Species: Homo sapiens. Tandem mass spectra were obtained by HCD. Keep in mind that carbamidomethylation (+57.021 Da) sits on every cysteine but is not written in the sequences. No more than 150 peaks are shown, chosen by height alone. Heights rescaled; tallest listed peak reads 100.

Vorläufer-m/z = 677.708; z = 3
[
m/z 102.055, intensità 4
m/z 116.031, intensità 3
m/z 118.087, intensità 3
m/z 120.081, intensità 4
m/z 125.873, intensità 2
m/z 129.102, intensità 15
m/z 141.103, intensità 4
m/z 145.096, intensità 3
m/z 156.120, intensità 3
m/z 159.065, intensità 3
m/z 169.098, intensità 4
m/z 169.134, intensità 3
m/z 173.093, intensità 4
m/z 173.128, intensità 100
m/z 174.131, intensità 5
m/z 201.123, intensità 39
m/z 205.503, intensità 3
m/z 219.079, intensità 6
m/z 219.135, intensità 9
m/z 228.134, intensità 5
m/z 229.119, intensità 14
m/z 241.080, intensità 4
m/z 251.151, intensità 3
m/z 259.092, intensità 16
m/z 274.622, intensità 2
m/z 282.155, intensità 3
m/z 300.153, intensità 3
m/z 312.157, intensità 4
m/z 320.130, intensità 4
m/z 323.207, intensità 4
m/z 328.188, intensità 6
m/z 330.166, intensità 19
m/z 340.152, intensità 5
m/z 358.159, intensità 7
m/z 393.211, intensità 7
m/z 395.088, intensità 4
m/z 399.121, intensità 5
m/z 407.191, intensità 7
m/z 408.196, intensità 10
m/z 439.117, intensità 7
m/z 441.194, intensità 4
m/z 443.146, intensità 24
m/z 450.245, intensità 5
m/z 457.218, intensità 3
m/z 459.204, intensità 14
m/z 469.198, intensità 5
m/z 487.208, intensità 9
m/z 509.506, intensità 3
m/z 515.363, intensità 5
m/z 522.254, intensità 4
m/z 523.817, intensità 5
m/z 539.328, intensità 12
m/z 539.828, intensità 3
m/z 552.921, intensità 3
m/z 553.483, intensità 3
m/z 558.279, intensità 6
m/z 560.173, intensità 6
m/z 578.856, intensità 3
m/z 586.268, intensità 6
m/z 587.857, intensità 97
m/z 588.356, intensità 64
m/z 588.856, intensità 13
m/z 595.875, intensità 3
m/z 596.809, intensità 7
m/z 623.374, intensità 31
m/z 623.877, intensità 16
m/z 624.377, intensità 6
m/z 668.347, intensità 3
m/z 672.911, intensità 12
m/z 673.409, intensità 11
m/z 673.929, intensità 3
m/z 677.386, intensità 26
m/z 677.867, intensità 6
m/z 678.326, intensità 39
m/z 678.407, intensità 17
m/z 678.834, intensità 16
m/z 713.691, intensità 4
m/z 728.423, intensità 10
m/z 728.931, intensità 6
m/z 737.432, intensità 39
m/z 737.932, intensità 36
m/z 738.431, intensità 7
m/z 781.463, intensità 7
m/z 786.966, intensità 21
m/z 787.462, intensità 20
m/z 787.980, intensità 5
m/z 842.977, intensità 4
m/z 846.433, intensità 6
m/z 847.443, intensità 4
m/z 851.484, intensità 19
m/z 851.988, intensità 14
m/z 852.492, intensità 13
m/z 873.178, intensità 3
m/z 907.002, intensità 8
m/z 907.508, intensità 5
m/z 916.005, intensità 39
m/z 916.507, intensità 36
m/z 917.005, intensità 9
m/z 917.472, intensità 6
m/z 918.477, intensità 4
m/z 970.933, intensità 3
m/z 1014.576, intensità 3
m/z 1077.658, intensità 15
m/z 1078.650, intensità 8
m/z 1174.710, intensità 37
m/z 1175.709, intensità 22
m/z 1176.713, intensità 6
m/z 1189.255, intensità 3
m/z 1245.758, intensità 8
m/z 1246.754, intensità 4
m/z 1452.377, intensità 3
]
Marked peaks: 515.363: y4; 781.463: y6 +HE; 1077.658: y9 +PKA; 539.328: y9^2; 1174.710: y10 +P; 587.857: y10^2; 1245.758: y11 +A; 623.374: y11^2; 672.911: y12^2 +V; 737.432: y13^2 +E; 786.966: y14^2 +V; 851.484: y15^2 +E; 916.005: y16^2 +E; 201.123: b2 +SI; 330.166: b3 +E; 459.204: b4 +E; 558.279: b5 +V; 129.102: y1-H2O; 578.856: y10-H2O^2; 728.423: y13-H2O^2; 842.977: y15-NH3^2; 907.002: y16-H2O^2; 312.157: b3-H2O; 441.194: b4-H2O; 173.128: a2; 141.103: int AP-CO; 169.098: int AP; 229.119: int EV; 241.080: int EE-H2O; 259.092: int EE; 300.153: int EVA; 323.207: int PPK; 328.188: int VEV; 340.152: int EEV-H2O; 358.159: int EEV; 102.055: E immonium; 174.131: a2 M+1; 539.828: y9^2 M+1; 588.356: y10^2 M+1; 588.856: y10^2 M+2; 623.877: y11^2 M+1; 624.377: y11^2 M+2; 673.409: y12^2 M+1; 728.931: y13-H2O^2 M+1; 737.932: y13^2 M+1; 738.431: y13^2 M+2; 787.462: y14^2 M+1; 851.988: y15^2 M+1; 852.492: y15^2 M+2; 907.508: y16-H2O^2 M+1; 916.507: y16^2 M+1; 917.005: y16^2 M+2; 1175.709: y10 M+1; 1176.713: y10 M+2; 1246.754: y11 M+1
Candidate: SIEEVEVAPPKAHEVRIK
Probability: 90%
Modifications: none
Monoisotopic mass: 2030.1160 Da
Measured neutral mass: 2030.102 Da